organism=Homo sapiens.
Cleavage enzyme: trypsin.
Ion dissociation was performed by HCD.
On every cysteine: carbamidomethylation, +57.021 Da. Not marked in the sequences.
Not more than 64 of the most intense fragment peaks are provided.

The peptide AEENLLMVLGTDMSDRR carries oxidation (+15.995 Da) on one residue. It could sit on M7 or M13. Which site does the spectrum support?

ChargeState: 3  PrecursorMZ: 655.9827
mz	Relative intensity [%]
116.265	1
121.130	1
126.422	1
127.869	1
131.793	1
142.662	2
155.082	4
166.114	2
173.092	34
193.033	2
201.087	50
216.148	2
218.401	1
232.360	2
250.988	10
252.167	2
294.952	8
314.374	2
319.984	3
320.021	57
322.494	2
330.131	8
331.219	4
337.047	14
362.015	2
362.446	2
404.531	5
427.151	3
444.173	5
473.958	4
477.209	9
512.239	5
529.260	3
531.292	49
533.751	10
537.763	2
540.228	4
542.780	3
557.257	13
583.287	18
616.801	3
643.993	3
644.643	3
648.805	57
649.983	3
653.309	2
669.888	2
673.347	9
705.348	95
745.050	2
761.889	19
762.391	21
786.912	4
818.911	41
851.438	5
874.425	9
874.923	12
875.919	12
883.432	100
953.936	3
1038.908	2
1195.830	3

The modification resides on M13; written in full, AEENLLMVLGTDM(+15.99)SDRR. Checked against y8++ at 477.209, y9++ at 533.751 and y10++ at 583.287: M13 fits, no fit for M7.

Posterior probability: 99%
Fragment matches:
m/z 331.219: y2 +RR
m/z 166.114: y2++
m/z 477.209: y8++
m/z 533.751: y9++ +L
m/z 583.287: y10++ +V
m/z 648.805: y11++ +M
m/z 705.348: y12++ +L
m/z 761.889: y13++ +L
m/z 818.911: y14++ +N
m/z 883.432: y15++ +E
m/z 201.087: b2 +AE
m/z 330.131: b3 +E
m/z 444.173: b4 +N
m/z 557.257: b5 +L
m/z 673.347: y12-CH4SO++
m/z 786.912: y14-CH4SO++
m/z 851.438: y15-CH4SO++
m/z 874.425: y15-H2O++
m/z 874.923: y15-NH3++
m/z 427.151: b4-NH3
m/z 540.228: b5-NH3
m/z 653.309: b6-NH3
m/z 173.092: a2
m/z 529.260: a5
m/z 649.983: precursor-H2O+++
m/z 762.391: y13++ 13C